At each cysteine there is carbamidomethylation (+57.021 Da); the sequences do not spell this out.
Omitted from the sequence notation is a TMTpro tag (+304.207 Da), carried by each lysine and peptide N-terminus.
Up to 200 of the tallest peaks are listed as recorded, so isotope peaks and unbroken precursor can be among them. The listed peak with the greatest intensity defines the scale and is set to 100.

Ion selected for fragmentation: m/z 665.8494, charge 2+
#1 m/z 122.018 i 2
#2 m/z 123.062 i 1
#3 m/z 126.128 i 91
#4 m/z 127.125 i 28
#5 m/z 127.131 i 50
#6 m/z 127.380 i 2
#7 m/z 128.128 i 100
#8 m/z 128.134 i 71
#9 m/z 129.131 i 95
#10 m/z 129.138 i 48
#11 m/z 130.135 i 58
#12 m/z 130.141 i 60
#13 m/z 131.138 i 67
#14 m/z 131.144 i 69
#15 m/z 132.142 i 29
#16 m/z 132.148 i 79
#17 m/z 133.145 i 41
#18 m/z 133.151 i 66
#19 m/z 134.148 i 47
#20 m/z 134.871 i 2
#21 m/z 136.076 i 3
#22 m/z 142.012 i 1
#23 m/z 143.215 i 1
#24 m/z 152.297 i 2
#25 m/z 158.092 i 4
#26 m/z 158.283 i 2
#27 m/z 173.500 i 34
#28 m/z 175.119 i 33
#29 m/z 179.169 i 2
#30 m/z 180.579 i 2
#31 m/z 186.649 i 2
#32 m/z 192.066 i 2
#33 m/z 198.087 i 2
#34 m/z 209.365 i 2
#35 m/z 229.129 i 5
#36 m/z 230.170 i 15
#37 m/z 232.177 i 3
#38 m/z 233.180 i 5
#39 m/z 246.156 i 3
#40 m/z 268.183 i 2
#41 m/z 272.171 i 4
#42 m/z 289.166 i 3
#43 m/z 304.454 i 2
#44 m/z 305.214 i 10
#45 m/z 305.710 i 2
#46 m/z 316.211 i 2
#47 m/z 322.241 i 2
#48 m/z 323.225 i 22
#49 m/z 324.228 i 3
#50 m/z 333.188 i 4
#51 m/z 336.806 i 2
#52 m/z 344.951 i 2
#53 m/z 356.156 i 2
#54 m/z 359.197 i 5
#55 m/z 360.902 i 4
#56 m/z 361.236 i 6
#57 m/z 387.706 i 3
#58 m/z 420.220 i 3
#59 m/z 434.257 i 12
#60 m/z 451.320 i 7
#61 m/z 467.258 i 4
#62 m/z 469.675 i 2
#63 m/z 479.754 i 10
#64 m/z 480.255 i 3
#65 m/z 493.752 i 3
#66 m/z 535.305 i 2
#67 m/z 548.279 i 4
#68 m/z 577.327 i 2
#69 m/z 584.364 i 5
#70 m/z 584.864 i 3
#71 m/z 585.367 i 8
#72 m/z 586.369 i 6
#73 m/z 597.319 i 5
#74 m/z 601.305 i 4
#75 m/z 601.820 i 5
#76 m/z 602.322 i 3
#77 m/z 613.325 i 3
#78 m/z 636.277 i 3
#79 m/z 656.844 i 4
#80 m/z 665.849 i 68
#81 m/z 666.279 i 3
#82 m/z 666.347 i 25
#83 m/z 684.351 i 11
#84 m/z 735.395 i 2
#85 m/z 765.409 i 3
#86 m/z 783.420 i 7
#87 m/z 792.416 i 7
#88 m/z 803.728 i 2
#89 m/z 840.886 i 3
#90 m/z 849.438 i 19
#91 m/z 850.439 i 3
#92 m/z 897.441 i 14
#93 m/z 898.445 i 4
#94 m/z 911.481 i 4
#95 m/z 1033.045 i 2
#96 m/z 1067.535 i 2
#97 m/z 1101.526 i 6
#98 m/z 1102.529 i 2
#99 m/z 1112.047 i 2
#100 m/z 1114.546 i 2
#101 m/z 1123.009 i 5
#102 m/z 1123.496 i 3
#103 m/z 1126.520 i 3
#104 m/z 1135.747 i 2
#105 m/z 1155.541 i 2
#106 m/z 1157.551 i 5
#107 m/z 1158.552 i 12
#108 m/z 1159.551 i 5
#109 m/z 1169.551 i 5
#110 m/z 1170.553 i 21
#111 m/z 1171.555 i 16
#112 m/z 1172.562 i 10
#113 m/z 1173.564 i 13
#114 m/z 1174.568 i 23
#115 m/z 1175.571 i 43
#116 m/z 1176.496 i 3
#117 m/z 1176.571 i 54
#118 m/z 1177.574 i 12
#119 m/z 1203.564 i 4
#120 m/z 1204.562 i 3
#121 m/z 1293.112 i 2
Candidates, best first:
  EYSVQSSAR (confidence 0.99)
Chemical formula: C50[13C]7H92N14[15N]2O20 | Calculated mass: 1329.6849 Da | Explained intensity: 70% | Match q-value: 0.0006 | Order not fixed by the main ion series: none
Ion assignments:
ion	m/z
tag reporter	126.128
tag reporter	127.125
tag reporter	127.131
tag reporter	128.128
tag reporter	128.134
tag reporter	129.131
tag reporter	129.138
tag reporter	130.135
tag reporter	130.141
tag reporter	131.138
tag reporter	131.144
tag reporter	132.142
tag reporter	132.148
tag reporter	133.145
tag reporter	133.151
tag reporter	134.148
imm. Y	136.076
y1-NH3	158.092
y1	175.119
y2-NH3	229.129
y2	246.156
intact tag	305.214
y3	333.188
y4	420.220
b1	434.257
y5	548.279
b2	597.319
precursor-H2O 2+	656.844
precursor 2+	665.849
precursor 2+ iso1	666.347
b3	684.351
b4-H2O	765.409
b4	783.420
y8	897.441
y8 iso1	898.445
b5	911.481
b7-H2O	1067.535

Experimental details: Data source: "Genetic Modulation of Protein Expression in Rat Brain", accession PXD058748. The sample under study is from Rattus norvegicus. Sample details: material: whole brain. Peptides were produced with trypsin as the protease. Mass spectrometer Orbitrap Fusion, fragmentation HCD.